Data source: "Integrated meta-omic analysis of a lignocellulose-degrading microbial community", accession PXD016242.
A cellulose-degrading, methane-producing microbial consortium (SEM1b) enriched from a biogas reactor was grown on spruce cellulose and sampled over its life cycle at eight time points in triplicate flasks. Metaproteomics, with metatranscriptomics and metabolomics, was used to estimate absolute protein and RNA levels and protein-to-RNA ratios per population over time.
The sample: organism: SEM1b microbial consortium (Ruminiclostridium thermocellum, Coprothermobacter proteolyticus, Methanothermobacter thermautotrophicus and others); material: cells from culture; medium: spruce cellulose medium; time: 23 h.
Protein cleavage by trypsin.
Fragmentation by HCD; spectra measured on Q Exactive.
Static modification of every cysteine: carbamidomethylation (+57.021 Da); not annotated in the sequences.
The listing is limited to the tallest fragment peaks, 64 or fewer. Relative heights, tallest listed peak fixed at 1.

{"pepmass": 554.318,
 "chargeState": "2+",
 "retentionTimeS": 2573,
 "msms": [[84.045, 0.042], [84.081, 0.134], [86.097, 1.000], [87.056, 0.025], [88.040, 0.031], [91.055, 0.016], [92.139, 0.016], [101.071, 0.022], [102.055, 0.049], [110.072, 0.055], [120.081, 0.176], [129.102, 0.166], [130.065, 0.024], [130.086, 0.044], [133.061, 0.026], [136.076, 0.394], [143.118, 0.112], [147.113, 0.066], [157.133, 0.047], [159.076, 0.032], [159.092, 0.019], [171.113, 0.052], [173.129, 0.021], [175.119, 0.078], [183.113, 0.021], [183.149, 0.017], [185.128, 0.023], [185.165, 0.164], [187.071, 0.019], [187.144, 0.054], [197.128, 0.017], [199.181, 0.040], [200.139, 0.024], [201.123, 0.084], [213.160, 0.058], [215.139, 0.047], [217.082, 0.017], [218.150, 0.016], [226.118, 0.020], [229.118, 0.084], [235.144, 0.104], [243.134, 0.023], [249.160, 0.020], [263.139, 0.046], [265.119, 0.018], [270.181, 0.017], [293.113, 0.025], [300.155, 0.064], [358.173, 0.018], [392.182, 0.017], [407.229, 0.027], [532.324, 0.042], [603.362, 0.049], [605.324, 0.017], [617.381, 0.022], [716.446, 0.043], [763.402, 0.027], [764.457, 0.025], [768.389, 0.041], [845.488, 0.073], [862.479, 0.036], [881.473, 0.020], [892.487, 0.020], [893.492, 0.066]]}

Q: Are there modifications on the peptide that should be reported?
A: No modifications to list.

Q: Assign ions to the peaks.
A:
175.119: y1 +R
532.324: y4 +PIF
603.362: y5 +A
716.446: y6 +I
845.488: y7 +E
263.139: b2 +VY
392.182: b3 +E
235.144: a2
157.133: internal IA-CO
185.128: internal IA
215.139: internal EI-CO
243.134: internal EI
265.119: internal YE-CO
293.113: internal YE
84.045: immonium E-H2O
86.097: immonium L/I
102.055: immonium E
120.081: immonium F
136.076: immonium Y

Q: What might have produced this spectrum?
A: VYEIAPIFR (prob. 90%)

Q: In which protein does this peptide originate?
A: Aspartate--tRNA(Asp/Asn) ligase (aspS, O26328, Methanothermobacter thermautotrophicus), residues 211 to 219.

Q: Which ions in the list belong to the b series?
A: b2 and b3.